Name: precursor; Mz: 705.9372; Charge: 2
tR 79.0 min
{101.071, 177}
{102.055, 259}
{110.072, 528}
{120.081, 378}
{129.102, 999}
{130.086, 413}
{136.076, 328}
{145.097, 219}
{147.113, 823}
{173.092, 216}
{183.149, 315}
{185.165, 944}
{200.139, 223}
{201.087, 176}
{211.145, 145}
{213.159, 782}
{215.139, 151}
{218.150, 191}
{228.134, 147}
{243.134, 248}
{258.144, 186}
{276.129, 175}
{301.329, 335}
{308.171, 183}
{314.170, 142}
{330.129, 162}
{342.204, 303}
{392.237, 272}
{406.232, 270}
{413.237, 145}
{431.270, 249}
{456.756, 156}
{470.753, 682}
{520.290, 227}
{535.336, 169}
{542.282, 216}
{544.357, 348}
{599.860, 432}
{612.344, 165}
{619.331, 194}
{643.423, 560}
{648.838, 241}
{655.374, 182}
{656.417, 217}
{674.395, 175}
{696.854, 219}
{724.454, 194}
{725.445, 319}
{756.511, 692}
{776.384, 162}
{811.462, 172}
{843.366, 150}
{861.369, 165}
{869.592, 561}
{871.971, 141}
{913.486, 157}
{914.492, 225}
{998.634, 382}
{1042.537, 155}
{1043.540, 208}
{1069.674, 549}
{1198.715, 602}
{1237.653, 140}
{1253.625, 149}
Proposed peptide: VLEAELLVLRQK, 99%
PTMs: none | Formula: C64H115N17O18 | Theoretical neutral mass: 1409.8606 Da | Precursor mass error: -0.5 ppm | Protein match: Neurofilament light polypeptide (Nefl, P08551) | Measured neutral mass: 1409.860 Da
Fragment assignments: 129.102 is y1-H2O, 185.165 is a2, 147.113 is y1, 213.159 is b2, 756.511 is y6, 1198.715 is y10, 869.592 is y7, 643.423 is y5, 1069.674 is y9, 599.860 is y10^2, 130.086 is y1-NH3, 998.634 is y8, 544.357 is y4, 342.204 is b3, 102.055 is imm E, 431.270 is y3, 243.134 is internal-LE, 173.092 is internal-EA-CO, 542.282 is b5, 258.144 is y2-NH3, 101.071 is imm Q, 201.087 is internal-EA, 535.336 is y9^2, 330.129 is internal-EAE, 215.139 is internal-LE-CO, 413.237 is b4, 314.170 is internal-LEA
Another precursor seems to contribute: VAHSFNCTPIEGMLSHQLK (3+, m/z 704.69): 308.171 is b3, 612.344 is y5, 913.486 is y8, 1042.537 is y9

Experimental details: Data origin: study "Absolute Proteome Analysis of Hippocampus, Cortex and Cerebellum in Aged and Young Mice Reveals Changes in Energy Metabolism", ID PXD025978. Material from Mus musculus was analysed. Conditions of this sample: strain: C57BL/10J; extract: SDS lysate, MED FASP LysC and trypsin digest. The protease used was trypsin. Which instrument and fragmentation? Q Exactive HF and HCD.